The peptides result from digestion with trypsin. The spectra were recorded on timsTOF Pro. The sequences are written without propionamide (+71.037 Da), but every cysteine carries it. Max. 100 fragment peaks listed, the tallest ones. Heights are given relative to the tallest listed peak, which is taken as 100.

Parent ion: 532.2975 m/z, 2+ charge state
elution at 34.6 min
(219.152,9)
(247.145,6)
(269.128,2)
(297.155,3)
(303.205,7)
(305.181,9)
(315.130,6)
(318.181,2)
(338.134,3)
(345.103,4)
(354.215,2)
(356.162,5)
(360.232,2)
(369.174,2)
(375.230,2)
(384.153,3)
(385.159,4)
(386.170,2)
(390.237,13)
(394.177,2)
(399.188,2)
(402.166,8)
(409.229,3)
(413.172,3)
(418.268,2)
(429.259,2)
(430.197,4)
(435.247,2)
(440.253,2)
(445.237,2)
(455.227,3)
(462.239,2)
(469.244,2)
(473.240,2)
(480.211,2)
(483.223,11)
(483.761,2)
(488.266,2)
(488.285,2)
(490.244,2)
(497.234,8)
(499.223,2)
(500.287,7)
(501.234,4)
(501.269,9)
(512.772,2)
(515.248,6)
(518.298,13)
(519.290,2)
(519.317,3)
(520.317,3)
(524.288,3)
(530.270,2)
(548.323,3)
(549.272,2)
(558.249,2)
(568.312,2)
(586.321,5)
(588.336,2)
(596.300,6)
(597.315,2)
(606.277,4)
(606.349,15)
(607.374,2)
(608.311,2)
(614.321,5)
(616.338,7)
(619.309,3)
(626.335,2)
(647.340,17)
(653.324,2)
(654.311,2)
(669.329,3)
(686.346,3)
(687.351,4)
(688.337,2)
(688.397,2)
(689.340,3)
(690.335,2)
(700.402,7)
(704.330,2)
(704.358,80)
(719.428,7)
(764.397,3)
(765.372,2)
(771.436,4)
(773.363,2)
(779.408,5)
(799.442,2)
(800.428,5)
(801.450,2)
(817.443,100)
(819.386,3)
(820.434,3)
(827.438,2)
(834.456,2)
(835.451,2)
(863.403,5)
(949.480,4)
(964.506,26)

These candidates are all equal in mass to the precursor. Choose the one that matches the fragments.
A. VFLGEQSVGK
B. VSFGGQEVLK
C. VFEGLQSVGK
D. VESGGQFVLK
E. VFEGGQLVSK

Choose A, VFLGEQSVGK. b and y ion matches: 10 for A, 1 for B, 8 for C, 4 for D and 5 for E.

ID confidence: high, 99%
Fragment assignments:
- a2, 219.152
- b2, 247.145
- y3, 303.205
- int. GEQ, 315.130
- int. FLG, 318.181
- b3, 360.232
- y4, 390.237
- int. GEQS, 402.166
- y8++, 409.229
- y5-H2O, 500.287
- y5-NH3, 501.269
- y5, 518.298
- y6, 647.340
- y7-H2O, 686.346
- y7, 704.358
- y8-H2O, 799.442
- y8-NH3, 800.428
- y8, 817.443
- y9, 964.506